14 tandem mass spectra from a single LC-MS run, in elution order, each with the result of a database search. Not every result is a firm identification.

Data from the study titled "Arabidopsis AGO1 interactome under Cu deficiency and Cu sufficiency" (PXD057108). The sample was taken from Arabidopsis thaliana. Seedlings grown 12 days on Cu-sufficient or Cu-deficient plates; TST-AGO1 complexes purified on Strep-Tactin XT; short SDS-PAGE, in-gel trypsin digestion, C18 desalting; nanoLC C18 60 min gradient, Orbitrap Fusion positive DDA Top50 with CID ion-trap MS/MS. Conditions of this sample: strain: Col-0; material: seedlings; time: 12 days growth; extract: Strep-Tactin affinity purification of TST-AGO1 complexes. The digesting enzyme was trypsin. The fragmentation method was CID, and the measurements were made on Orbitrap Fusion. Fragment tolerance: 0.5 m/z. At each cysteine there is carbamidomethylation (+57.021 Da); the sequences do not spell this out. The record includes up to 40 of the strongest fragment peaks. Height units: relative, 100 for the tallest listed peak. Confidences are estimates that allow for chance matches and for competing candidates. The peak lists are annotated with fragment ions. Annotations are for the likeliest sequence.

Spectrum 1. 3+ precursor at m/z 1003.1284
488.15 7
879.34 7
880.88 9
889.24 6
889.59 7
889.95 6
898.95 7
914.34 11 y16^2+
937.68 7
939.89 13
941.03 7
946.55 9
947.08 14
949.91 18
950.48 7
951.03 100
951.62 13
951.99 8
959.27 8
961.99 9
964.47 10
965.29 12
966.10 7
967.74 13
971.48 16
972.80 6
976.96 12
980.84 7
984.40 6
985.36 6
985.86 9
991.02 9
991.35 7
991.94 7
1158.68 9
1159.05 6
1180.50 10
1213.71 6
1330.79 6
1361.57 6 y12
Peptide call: FSSLEKPQFDHQNSSGSNYDDLTPHR with an M+1 precursor
How sure: 0.60
Not ruled out: none found
Measured neutral mass: 3006.363 Da (M+1 peak)

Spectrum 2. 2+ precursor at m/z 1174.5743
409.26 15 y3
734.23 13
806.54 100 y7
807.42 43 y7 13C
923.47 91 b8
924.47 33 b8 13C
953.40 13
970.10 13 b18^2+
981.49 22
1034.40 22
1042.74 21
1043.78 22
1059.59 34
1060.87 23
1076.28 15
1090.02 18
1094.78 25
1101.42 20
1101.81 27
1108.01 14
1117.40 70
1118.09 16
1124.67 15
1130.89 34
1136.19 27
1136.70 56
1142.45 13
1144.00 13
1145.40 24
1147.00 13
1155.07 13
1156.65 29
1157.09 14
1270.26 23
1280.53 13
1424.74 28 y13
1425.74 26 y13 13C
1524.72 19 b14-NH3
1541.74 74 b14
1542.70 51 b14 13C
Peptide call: RYEQGSSDGGNKFDGLNLYVK with an M+1 precursor
How sure: 0.60
Not ruled out: none found
Measured neutral mass: 2347.134 Da (M+1 peak)

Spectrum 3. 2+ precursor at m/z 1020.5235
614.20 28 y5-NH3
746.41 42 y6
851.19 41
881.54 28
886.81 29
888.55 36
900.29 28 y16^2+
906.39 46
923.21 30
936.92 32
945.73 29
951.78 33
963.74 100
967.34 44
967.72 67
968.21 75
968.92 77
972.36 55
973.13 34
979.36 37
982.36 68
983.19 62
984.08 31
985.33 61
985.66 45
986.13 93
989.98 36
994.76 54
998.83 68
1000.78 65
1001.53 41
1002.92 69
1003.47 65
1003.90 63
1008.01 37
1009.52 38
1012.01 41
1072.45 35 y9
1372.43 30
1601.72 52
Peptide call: IQVVNDNGQNVLDQQ(deam)VQK
How sure: 0.15
Not ruled out: IQVVNDNGQNVLDQQVQ(deam)K 0.10; IQVVNDNGQNVLDQ(deam)QVQK 0.10
Measured neutral mass: 2039.032 Da

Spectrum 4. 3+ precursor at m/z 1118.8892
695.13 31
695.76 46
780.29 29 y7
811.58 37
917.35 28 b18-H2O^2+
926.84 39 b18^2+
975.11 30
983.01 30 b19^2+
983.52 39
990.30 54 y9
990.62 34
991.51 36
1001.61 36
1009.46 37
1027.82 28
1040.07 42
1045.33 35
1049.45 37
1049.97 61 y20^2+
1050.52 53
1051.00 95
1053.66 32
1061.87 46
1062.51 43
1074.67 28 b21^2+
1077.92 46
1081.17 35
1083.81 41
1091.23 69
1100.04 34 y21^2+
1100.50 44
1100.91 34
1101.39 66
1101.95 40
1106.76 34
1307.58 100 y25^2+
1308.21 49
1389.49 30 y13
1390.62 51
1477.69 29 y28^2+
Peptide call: AESLQLVANQTTPKPGSEIPSSQPLDSNSDSR with an M+1 precursor
How sure: 0.70
Not ruled out: AESLQLVANQTTPKPGSEIPSSQ(deam)PLDSNSDSR 0.10
Measured neutral mass: 3353.646 Da (M+1 peak)

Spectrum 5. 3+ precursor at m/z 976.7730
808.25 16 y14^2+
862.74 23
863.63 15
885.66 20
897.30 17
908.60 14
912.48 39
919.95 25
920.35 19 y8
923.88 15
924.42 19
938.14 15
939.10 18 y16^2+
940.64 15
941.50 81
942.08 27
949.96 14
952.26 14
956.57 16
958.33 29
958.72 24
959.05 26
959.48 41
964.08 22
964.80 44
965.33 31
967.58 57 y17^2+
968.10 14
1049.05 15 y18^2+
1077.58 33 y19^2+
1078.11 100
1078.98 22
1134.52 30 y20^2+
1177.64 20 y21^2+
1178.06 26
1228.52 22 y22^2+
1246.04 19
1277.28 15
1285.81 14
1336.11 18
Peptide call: DAATNTSLGYGYVNYSNTDDAEKAMQK with an M+1 precursor
How sure: 0.30
Not ruled out: DAATNTSLGYGYVNYSN(deam)TDDAEKAMQK 0.20; DAATNTSLGYGYVN(deam)YSNTDDAEKAMQK 0.20; DAATNTSLGYGYVNYSNTDDAEKAMQ(deam)K 0.10
Measured neutral mass: 2927.297 Da (M+1 peak)

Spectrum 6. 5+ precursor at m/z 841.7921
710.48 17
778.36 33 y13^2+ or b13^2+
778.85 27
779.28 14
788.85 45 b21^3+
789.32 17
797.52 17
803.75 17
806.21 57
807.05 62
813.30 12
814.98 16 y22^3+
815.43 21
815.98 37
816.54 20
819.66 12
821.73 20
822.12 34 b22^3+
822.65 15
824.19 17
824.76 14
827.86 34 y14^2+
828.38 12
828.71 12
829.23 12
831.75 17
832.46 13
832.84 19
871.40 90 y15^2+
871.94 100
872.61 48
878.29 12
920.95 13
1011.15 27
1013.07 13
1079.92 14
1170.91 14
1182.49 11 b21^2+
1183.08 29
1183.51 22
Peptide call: KLENLESEILEQQHAGSIDNDVSVDDDKNASDYCQPK with an M+1 precursor
How sure: 0.45
Not ruled out: KLEN(deam)LESEILEQQHAGSIDNDVSVDDDKNASDYCQPK 0.05
Measured neutral mass: 4203.924 Da (M+1 peak)

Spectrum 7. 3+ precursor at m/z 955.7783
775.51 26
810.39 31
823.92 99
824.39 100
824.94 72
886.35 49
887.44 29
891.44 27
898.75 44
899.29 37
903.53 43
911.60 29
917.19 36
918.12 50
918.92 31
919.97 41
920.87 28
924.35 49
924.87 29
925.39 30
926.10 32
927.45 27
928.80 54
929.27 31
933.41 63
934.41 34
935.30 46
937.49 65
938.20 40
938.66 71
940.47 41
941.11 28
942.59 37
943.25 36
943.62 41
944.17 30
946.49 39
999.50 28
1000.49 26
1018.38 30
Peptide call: unassigned
Measured neutral mass: 2864.313 Da

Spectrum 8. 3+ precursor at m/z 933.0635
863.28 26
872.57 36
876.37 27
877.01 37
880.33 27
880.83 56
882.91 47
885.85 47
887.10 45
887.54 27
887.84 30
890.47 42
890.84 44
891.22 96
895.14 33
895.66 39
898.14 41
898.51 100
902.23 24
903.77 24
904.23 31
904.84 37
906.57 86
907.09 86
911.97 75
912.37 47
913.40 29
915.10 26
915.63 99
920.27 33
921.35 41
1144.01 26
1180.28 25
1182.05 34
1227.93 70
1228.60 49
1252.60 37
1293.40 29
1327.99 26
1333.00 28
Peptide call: no confident match
Measured neutral mass: 2796.169 Da

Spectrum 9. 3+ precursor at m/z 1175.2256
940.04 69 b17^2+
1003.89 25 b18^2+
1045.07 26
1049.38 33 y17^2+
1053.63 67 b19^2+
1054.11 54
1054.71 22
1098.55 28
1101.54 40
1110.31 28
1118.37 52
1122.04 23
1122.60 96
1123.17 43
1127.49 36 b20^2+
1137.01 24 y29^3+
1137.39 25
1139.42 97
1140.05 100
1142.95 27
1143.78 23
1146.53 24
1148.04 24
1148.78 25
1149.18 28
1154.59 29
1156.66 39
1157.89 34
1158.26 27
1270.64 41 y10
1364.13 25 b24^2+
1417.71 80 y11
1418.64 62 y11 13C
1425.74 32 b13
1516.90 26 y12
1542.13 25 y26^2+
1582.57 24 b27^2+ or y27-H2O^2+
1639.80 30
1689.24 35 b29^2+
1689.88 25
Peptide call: NVQVVDGSNELRNPENLQVFTDQENCYNVK with an M+1 precursor
How sure: 0.55
Not ruled out: NVQVVDGSNELRNPENLQ(deam)VFTDQENCYNVK 0.05; NVQVVDGSNELRN(deam)PENLQVFTDQENCYNVK 0.05; NVQVVDGSN(deam)ELRNPENLQVFTDQENCYNVK 0.05
Measured neutral mass: 3522.655 Da (M+1 peak)

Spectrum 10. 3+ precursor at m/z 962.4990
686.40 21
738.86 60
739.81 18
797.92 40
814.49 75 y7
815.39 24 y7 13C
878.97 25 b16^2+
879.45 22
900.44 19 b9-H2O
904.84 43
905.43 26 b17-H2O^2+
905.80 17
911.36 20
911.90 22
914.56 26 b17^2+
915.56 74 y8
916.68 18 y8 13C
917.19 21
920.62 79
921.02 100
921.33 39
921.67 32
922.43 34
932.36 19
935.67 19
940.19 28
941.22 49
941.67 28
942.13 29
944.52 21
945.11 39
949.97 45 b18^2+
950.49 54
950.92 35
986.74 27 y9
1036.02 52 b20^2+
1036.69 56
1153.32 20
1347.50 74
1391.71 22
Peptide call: VHVVPAFAPYYSPQAEAAATPVLCVAR with an M+1 precursor
How sure: 0.60
Not ruled out: none found
Measured neutral mass: 2884.475 Da (M+1 peak)

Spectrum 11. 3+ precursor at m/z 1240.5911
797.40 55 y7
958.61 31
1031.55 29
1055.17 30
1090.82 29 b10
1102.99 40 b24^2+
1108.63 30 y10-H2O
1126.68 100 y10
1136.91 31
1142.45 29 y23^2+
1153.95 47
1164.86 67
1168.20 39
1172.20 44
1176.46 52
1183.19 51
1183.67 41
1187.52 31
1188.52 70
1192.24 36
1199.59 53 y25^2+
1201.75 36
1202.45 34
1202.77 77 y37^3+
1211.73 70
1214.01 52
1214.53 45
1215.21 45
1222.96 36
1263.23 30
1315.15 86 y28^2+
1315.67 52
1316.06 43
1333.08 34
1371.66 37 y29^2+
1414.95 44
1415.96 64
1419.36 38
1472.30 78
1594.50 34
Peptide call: LESGFNELSISSGGGGGYGSGSGFGMISDVDPINTKPK with an M+1 precursor
How sure: 0.60
Not ruled out: none found
Measured neutral mass: 3718.751 Da (M+1 peak)

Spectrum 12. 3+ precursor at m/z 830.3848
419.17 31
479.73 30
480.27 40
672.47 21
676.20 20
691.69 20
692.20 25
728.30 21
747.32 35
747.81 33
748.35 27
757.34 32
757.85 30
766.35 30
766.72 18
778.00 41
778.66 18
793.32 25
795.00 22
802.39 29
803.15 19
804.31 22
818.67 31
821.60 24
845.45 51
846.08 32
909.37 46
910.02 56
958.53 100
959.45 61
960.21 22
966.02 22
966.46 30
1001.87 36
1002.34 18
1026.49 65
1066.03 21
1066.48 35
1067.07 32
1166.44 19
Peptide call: unidentified
Measured neutral mass: 2488.133 Da

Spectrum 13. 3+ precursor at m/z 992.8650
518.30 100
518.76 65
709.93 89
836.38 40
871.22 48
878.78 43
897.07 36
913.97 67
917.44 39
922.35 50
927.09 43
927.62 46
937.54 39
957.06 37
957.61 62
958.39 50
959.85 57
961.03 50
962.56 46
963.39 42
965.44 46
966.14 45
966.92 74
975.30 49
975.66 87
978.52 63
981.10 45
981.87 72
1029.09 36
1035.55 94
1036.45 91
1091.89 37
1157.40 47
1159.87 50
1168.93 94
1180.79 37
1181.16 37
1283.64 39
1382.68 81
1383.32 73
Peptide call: no confident match
Measured neutral mass: 2975.573 Da

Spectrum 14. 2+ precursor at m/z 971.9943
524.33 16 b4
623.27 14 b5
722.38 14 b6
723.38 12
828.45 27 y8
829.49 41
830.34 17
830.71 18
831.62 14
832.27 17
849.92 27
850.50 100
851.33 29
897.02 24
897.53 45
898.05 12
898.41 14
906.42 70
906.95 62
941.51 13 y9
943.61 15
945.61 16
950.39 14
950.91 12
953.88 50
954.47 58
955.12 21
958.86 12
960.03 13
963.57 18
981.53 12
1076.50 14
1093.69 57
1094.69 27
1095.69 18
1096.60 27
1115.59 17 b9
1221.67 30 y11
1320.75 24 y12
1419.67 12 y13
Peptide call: FYNVVVEELPSNVADLL + a sodium ion in place of a proton (+21.982 Da) (site open)
How sure: 0.40
Not ruled out: none found
Measured neutral mass: 1941.974 Da